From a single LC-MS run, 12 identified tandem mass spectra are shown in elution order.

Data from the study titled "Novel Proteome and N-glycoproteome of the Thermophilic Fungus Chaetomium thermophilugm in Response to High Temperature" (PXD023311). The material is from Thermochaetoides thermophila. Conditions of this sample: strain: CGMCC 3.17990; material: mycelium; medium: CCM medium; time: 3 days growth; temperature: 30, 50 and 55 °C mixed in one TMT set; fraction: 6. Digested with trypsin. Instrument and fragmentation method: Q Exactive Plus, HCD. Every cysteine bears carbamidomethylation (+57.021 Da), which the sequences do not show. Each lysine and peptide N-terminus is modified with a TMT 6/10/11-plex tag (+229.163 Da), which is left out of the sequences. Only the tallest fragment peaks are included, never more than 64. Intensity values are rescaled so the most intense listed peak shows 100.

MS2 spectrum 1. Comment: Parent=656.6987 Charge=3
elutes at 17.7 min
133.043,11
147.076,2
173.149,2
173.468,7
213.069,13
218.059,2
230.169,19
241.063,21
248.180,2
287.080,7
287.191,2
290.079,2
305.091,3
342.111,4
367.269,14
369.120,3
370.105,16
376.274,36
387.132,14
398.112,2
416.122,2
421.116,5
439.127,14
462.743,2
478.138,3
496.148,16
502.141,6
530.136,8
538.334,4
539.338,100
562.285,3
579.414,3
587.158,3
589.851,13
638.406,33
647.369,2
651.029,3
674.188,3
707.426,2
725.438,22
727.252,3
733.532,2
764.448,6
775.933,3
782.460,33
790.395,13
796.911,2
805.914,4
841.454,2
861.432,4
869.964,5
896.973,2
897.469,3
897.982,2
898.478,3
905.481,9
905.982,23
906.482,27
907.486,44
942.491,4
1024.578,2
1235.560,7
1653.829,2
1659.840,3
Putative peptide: GMGSIDAMQDKK, probability 99%
Elemental formula: C75[13C]12H149N18[15N]3O25S2; Protein's organism: Chaetomium thermophilum
Peak identities: 376.274 is y1, 230.169 is whole tag, 367.269 is y2^2, 589.851 is y6^2, 790.395 is b6, 1235.560 is b10, 861.432 is b7, 651.029 is precursor-17^3, 562.285 is b4, 775.933 is y10^2, 287.191 is b1, 841.454 is y11^2, 796.911 is b11^2, 733.532 is y2, 647.369 is y7^2

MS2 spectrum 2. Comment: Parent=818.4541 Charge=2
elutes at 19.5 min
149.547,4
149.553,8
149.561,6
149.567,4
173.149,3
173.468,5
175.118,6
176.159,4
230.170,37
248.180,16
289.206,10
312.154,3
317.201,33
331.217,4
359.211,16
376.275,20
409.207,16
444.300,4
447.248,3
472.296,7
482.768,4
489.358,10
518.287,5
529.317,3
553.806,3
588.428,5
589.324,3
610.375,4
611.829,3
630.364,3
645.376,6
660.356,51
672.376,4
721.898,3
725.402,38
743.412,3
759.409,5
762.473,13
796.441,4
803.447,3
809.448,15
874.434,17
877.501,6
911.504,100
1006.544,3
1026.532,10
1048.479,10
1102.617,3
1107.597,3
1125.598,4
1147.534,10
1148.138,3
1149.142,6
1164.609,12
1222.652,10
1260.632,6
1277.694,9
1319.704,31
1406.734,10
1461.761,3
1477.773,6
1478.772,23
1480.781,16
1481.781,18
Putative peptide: SPPVDPAAAAAAAAAR, probability 99%
Elemental formula: C68[13C]4H119N20[15N]O22; Protein's organism: Chaetomium thermophilum
Peak identities: 911.504 is y11, 660.356 is y15^2, 725.402 is b5, 230.170 is whole tag, 317.201 is b1, 1319.704 is b13, 409.207 is internal PPVD, 809.448 is precursor-18^2, 289.206 is a1, 1222.652 is y14, 1026.532 is y12, 175.118 is y1, 610.375 is b4, 672.376 is y8, 1125.598 is y13, 312.154 is internal PVD, 611.829 is y14^2, 1107.597 is y13-18, 743.412 is y9

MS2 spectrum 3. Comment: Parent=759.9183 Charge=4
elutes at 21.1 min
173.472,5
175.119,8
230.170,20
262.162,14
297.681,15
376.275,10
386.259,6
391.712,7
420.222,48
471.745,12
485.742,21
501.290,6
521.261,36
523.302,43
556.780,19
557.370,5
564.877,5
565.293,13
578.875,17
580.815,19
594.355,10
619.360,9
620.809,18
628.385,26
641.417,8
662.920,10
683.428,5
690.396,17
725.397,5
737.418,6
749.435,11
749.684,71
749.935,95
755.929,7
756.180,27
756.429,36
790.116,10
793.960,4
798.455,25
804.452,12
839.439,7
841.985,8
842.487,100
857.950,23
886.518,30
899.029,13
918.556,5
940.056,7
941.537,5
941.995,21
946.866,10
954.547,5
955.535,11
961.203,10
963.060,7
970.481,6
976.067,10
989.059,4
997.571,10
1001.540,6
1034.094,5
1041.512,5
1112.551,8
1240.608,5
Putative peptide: GVHAMGGMAAQIPIKDDPVANEK, probability 99%
Elemental formula: C124[13C]12H225N32[15N]3O38S2; Protein's organism: Chaetomium thermophilum
Peak identities: 842.487 is y11^2, 420.222 is b7^2, 521.261 is b9^2, 886.518 is y6, 798.455 is internal PIKDD, 485.742 is b8^2, 230.170 is whole tag, 556.780 is b10^2, 620.809 is b11^2, 690.396 is y4, 297.681 is b4^2, 262.162 is b3^2, 899.029 is y12^2, 376.275 is y1, 594.355 is b4, 619.360 is y3, 1112.551 is b10, 963.060 is y13^2, 391.712 is b6^2, 839.439 is b7, 386.259 is b2, 737.418 is y9^2, 970.481 is b8, 1001.540 is y7, 725.397 is b5, 683.428 is internal PIKD, 1240.608 is b11, 954.547 is y13-17^2, 1034.094 is y15^2, 1041.512 is b9, 793.960 is y10^2

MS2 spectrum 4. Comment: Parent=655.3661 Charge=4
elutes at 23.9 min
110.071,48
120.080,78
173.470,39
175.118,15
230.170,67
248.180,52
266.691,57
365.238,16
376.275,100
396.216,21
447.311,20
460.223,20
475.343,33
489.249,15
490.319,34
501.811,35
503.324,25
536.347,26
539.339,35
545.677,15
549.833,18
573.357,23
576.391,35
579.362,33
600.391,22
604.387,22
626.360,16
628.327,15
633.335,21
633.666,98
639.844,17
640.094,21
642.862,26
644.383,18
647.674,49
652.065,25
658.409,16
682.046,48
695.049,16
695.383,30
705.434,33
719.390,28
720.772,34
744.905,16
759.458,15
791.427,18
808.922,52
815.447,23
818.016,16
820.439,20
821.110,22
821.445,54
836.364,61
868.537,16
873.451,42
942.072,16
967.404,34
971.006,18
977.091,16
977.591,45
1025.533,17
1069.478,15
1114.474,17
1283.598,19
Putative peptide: EKLCYVSYDLELDKR, probability 90%
Elemental formula: C109[13C]12H195N24[15N]3O34S; Protein's organism: Chaetomium thermophilum
Peak identities: 230.170 is whole tag, 266.691 is y2^2, 808.922 is b9^2, 501.811 is y6^2, 626.360 is b6^2, 175.118 is y1

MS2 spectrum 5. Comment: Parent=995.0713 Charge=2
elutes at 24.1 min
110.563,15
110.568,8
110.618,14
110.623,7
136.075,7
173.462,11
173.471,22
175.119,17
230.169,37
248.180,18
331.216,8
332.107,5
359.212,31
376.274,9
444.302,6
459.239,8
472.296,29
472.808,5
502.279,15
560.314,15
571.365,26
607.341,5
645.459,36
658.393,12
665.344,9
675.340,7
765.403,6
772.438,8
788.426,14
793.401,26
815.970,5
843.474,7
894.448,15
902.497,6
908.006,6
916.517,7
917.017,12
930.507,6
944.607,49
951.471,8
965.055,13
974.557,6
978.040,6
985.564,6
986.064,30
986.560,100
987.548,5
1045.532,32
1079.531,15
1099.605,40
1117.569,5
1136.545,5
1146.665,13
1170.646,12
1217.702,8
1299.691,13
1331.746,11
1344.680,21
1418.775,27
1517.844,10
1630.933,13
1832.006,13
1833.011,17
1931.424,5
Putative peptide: ELVSNASDALDKIR, probability 99%
Elemental formula: C80[13C]8H151N21[15N]2O28; Protein's organism: Chaetomium thermophilum
Peak identities: 986.560 is precursor-17^2, 944.607 is y6, 230.169 is whole tag, 645.459 is y3, 1045.532 is b8, 359.212 is b1, 986.064 is precursor-18^2, 472.296 is b2, 1418.775 is y11, 571.365 is b3, 1344.680 is b11, 175.119 is y1, 1146.665 is y8, 1630.933 is y13, 658.393 is b4, 1331.746 is y10, 1517.844 is y12, 1217.702 is y9, 772.438 is b5, 331.216 is a1, 843.474 is b6, 444.302 is a2, 930.507 is b7, 815.970 is y13^2

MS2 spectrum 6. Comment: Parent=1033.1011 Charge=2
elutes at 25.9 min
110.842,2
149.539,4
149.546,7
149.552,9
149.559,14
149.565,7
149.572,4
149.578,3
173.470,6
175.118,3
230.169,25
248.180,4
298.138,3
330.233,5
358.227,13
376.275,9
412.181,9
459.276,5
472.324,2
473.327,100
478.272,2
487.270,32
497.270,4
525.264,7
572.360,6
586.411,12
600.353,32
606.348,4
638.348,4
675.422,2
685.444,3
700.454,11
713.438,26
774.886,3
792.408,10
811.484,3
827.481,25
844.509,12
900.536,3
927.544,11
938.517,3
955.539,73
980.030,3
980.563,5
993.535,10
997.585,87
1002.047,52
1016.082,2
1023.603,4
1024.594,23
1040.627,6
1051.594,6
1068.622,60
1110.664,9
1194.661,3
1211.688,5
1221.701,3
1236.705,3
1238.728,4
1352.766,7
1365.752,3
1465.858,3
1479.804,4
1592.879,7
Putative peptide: QELLNQIPAENLPK, probability 99%
Elemental formula: C87[13C]8H159N21[15N]2O27; Protein's organism: Chaetomium thermophilum
Peak identities: 473.327 is y2, 997.585 is y7, 955.539 is b6, 1068.622 is b7, 600.353 is b3, 487.270 is b2, 713.438 is b4, 827.481 is b5, 230.169 is whole tag, 1024.594 is precursor-17^2, 358.227 is b1, 586.411 is y3, 927.544 is a6, 700.454 is y4, 376.275 is y1, 1110.664 is y8, 412.181 is internal PAEN, 1592.879 is b12, 1352.766 is y10, 525.264 is internal PAENL, 1051.594 is b7-17, 572.360 is a3, 1040.627 is a7, 330.233 is a1, 980.563 is y7-17, 459.276 is a2, 1479.804 is b11, 1238.728 is y9, 938.517 is b6-17, 298.138 is internal PAE, 685.444 is a4, 1221.701 is y9-17, 900.536 is y6, 1365.752 is b10, 1465.858 is y11, 1236.705 is b9, 811.484 is y5-18

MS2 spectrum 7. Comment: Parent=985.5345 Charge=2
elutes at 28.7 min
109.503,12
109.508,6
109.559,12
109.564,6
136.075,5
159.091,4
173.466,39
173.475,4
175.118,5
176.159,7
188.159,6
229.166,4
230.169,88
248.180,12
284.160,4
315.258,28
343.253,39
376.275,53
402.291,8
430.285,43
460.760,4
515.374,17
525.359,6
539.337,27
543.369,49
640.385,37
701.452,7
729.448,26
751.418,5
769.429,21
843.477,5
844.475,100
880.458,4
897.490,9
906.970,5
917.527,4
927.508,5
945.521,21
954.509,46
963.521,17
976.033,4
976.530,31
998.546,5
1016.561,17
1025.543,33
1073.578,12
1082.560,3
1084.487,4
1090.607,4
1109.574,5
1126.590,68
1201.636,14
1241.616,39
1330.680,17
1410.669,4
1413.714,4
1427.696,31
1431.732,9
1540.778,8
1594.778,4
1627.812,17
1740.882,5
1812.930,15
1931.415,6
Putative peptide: LSLWDTAGQETYK, probability 99%
Elemental formula: C84[13C]8H142N18[15N]2O27; Protein's organism: Chaetomium thermophilum
Peak identities: 844.475 is b5, 230.169 is whole tag, 1126.590 is y8, 376.275 is y1, 543.369 is b3, 954.509 is y6, 430.285 is b2, 1241.616 is y9, 343.253 is b1, 640.385 is y3, 1025.543 is y7, 976.530 is precursor-18^2, 1427.696 is y10, 315.258 is a1, 539.337 is y2, 729.448 is b4, 945.521 is b6, 769.429 is y4, 515.374 is a3, 1016.561 is b7, 1627.812 is y12, 1330.680 is b10, 1201.636 is b9, 1073.578 is b8, 1431.732 is b11, 897.490 is y5, 402.291 is a2, 1540.778 is y11, 701.452 is a4, 525.359 is b3-18, 998.546 is b7-18, 751.418 is y4-18, 927.508 is b6-18, 136.075 is imm. Y, 1109.574 is y8-17, 159.091 is imm. W, 917.527 is a6, 1594.778 is b12, 880.458 is y5-17, 1410.669 is y10-17, 1413.714 is b11-18

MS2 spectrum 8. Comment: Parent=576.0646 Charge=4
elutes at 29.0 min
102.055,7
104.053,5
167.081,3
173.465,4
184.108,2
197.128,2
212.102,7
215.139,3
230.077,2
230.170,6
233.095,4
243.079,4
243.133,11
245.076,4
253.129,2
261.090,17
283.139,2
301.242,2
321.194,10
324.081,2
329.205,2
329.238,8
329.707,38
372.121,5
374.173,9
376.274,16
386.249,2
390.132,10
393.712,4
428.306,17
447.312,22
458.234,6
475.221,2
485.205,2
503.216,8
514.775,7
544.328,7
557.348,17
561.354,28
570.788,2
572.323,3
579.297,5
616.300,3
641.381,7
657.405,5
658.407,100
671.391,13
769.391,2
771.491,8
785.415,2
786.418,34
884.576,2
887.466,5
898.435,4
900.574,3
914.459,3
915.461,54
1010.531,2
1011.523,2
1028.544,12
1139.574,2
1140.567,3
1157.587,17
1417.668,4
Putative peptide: VVENDELEMEIIPNAK, probability 99%
Elemental formula: C95[13C]8H171N21[15N]2O33S; Protein's organism: Chaetomium thermophilum
Peak identities: 658.407 is y4, 915.461 is b6, 329.707 is y4^2, 786.418 is b5, 561.354 is y3, 447.312 is y2, 261.090 is internal EM, 428.306 is b2, 1157.587 is b8, 557.348 is b3, 376.274 is y1, 671.391 is b4, 1028.544 is b7, 243.133 is internal EL, 321.194 is y4-17^2, 390.132 is internal EME, 374.173 is internal LEM, 771.491 is y5, 503.216 is internal ELEM, 329.238 is b1, 102.055 is imm. E, 544.328 is y3-17, 641.381 is y4-17, 212.102 is internal PN, 230.170 is whole tag, 887.466 is a6, 104.053 is imm. M, 372.121 is internal EME-18, 1417.668 is b10, 898.435 is b6-17, 243.079 is internal EM-18, 233.095 is internal EM-28, 245.076 is internal DE, 1140.567 is b8-17, 215.139 is internal EL-28, 769.391 is b5-17, 1011.523 is b7-17, 1139.574 is b8-18, 386.249 is y5^2, 230.077 is internal ND, 283.139 is internal PNA, 1010.531 is b7-18, 884.576 is y6, 184.108 is internal PN-28, 301.242 is a1

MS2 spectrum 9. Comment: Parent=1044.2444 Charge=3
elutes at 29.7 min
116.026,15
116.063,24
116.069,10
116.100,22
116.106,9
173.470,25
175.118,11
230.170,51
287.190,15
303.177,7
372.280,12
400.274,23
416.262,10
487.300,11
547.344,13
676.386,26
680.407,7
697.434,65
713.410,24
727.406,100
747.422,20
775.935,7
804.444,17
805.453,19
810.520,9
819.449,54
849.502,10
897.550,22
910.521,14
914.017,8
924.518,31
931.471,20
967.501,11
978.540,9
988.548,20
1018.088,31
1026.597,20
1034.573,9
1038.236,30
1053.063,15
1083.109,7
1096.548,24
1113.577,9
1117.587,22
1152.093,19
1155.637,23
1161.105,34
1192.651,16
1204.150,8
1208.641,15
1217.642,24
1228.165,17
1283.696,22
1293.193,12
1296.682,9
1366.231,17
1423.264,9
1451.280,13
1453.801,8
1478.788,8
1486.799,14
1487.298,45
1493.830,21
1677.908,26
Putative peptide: GIFEAGYEKPSPIQEESIPIALAGR, probability 99%
Elemental formula: C137[13C]8H230N32[15N]2O42; Protein's organism: Chaetomium thermophilum
Peak identities: 727.406 is b9^2, 697.434 is y7, 819.449 is b11^2, 230.170 is whole tag, 1161.105 is b17^2, 1018.088 is y17^2, 924.518 is b13^2, 1038.236 is precursor-18^3, 1677.908 is y16, 676.386 is b4, 1217.642 is b18^2, 1096.548 is b8, 400.274 is b2, 1155.637 is y11, 1117.587 is b16^2, 1283.696 is y12, 897.550 is y9, 1493.830 is y14, 747.422 is b5, 1026.597 is y10, 988.548 is b14^2, 1152.093 is b17-18^2, 1228.165 is y21^2, 1366.231 is y23^2, 804.444 is b6, 1192.651 is y20^2, 1208.641 is b18-18^2, 287.190 is b1, 1053.063 is b15^2, 547.344 is b3, 372.280 is a2, 175.118 is y1, 967.501 is b7, 487.300 is y5, 416.262 is y4, 810.520 is y8, 1453.801 is b9, 1478.788 is b24^2, 775.935 is b10^2, 680.407 is y7-17, 303.177 is y3

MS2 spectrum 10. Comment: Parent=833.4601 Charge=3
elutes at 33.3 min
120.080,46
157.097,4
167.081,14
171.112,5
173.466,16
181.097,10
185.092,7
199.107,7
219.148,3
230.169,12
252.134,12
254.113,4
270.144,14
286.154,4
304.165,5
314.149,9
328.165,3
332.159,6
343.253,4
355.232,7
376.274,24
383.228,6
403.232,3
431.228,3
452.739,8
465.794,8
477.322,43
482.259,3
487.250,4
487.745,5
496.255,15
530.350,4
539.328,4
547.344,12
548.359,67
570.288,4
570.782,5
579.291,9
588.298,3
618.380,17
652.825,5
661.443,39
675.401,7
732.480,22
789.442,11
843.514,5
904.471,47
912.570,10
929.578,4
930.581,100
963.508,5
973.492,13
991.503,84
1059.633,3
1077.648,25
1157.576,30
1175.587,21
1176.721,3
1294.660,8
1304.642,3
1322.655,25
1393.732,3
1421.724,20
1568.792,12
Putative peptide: LGFAGNDSPSFVFPTAIATK, probability 99%
Elemental formula: C111[13C]8H182N24[15N]2O32; Protein's organism: Chaetomium thermophilum
Peak identities: 930.581 is y7, 991.503 is b8, 548.359 is y3, 904.471 is b7, 120.080 is imm. F, 477.322 is y2, 661.443 is y4, 1157.576 is b10-18, 1077.648 is y8, 1322.655 is b11, 376.274 is y1, 732.480 is y5, 1175.587 is b10, 1421.724 is b12, 618.380 is b4, 270.144 is internal PTA, 167.081 is internal SP-18, 973.492 is b8-18, 547.344 is b3, 252.134 is internal PTA-18, 230.169 is whole tag, 1568.792 is b13, 789.442 is b6, 912.570 is y7-18, 181.097 is internal PT-18, 314.149 is internal PSF-18, 465.794 is y7^2, 1294.660 is a11, 185.092 is internal SP, 675.401 is b5, 199.107 is internal PT, 332.159 is internal PSF, 383.228 is internal PTAI, 963.508 is a8, 171.112 is internal PT-28, 530.350 is y3-18, 157.097 is internal SP-28, 343.253 is b1, 539.328 is y8^2, 1176.721 is y9, 431.228 is internal PSFV, 1304.642 is b11-18, 1393.732 is a12, 1059.633 is y8-18

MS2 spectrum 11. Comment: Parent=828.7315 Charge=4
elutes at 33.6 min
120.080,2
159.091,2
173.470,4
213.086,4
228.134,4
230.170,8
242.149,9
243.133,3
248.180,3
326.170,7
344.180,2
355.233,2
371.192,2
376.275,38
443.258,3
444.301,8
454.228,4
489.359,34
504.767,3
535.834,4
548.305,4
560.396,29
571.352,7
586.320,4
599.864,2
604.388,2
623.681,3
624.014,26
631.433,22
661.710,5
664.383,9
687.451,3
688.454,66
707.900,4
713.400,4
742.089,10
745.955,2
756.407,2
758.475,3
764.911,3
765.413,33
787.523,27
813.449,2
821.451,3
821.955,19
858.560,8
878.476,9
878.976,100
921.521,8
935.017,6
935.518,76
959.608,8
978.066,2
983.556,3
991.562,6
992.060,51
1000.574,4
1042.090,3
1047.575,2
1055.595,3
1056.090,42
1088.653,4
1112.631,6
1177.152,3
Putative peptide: TIPGDKAGESDINILQLETAVGAAIK, probability 99%
Elemental formula: C138[13C]12H254N33[15N]3O46; Protein's organism: Chaetomium thermophilum
Peak identities: 878.976 is b13^2, 935.518 is b14^2, 688.454 is y5, 992.060 is b15^2, 1056.090 is b16^2, 376.275 is y1, 489.359 is y2, 765.413 is b11^2, 560.396 is y3, 787.523 is y6, 631.433 is y4, 821.955 is b12^2, 242.149 is internal LQ, 664.383 is b9^2, 959.608 is y8, 230.170 is whole tag, 858.560 is y7, 444.301 is b2, 571.352 is b7^2, 326.170 is internal LET-18, 1112.631 is b17^2, 228.134 is internal IN, 535.834 is b6^2, 1088.653 is y9, 707.900 is b10^2, 713.400 is b5, 243.133 is internal LE, 1177.152 is b18^2, 983.556 is b15-17^2, 599.864 is b8^2, 355.233 is internal ILQ, 1047.575 is b16-17^2, 371.192 is internal QLE, 813.449 is b12-17^2, 756.407 is b11-18^2, 344.180 is internal LET

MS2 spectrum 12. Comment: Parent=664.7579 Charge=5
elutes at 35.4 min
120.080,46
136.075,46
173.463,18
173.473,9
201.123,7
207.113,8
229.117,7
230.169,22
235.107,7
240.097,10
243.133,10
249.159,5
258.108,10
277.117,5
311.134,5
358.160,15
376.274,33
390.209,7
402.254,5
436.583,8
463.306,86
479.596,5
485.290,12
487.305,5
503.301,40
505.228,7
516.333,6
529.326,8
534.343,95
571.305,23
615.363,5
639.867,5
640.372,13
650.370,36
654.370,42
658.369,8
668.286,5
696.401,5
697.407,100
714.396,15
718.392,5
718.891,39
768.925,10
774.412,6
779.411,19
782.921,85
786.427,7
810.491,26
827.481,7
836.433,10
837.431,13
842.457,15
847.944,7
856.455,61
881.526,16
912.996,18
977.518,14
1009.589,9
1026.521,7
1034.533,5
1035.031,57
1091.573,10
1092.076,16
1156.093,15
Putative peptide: ATTFEGNKEQFLEDLEQALYASK, probability 99%
Elemental formula: C141[13C]12H238N31[15N]3O47; Protein's organism: Chaetomium thermophilum
Peak identities: 697.407 is y4, 534.343 is y3, 463.306 is y2, 782.921 is b10^2, 856.455 is b11^2, 1035.031 is b14^2, 120.080 is imm. F, 136.075 is imm. Y, 654.370 is b8^2, 503.301 is b3, 718.891 is b9^2, 650.370 is b4, 376.274 is y1, 810.491 is y5, 230.169 is whole tag, 779.411 is b5, 912.996 is b12^2, 881.526 is y6, 1092.076 is b15^2+i, 1156.093 is b16^2, 358.160 is internal LED, 977.518 is b13^2, 485.290 is b3-18, 836.433 is b6, 1091.573 is b15^2, 258.108 is internal EQ, 243.133 is internal LE, 240.097 is internal EQ-18, 1009.589 is y7, 207.113 is internal YA-28, 658.369 is internal EGNK, 529.326 is internal GNK, 229.117 is internal DL, 201.123 is internal DL-28, 505.228 is internal FLED, 847.944 is b11-17^2, 235.107 is internal YA, 1026.521 is b14-17^2, 774.412 is b10-17^2, 516.333 is y3-18, 487.305 is internal KE, 402.254 is b2, 615.363 is internal KEQ, 277.117 is internal FE